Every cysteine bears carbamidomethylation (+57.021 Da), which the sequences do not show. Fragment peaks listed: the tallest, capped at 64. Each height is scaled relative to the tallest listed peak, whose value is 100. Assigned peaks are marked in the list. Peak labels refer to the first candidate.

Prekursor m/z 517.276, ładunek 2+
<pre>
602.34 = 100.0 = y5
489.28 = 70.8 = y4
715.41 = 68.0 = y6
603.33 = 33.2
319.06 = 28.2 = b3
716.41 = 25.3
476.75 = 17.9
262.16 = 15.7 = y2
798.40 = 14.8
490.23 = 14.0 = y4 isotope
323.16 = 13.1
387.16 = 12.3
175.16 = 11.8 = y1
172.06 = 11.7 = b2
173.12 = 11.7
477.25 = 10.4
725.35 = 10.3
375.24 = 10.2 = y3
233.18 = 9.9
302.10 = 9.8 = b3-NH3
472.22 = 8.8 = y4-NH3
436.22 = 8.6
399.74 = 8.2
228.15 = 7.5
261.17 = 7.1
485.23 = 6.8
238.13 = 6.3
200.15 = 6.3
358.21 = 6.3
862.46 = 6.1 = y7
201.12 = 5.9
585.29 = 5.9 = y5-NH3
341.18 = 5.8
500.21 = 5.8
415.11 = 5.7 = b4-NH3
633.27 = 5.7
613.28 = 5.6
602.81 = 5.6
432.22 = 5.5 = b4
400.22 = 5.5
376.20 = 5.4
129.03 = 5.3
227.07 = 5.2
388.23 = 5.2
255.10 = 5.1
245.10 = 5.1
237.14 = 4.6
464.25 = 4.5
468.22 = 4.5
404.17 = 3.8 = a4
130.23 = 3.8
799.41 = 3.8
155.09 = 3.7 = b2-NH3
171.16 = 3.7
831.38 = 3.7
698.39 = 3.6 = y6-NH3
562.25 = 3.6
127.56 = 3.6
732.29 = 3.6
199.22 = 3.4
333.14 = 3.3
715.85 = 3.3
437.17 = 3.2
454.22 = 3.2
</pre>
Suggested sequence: GNM(ox)LINLSR
Reliability: secure, 99%
Mods: oxidation on M3
Theoretical neutral mass: 1032.5386 Da
Matched intensity: 53%
Backbone bonds with an ion: 7 of 8
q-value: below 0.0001
From protein: Tetratricopeptide TPR_2 (Tery_0626, Q118K6)
Organism: Trichodesmium erythraeum
Neutral mass: 1032.537 Da

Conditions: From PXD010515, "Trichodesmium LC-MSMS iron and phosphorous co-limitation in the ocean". Sample origin: Trichodesmium erythraeum IMS101. Sample conditions: strain: IMS101. The digesting enzyme was trypsin. The mass spectrometer used for acquisition was Orbitrap Fusion. Fragment masses are of low resolution, good to about 0.5 m/z.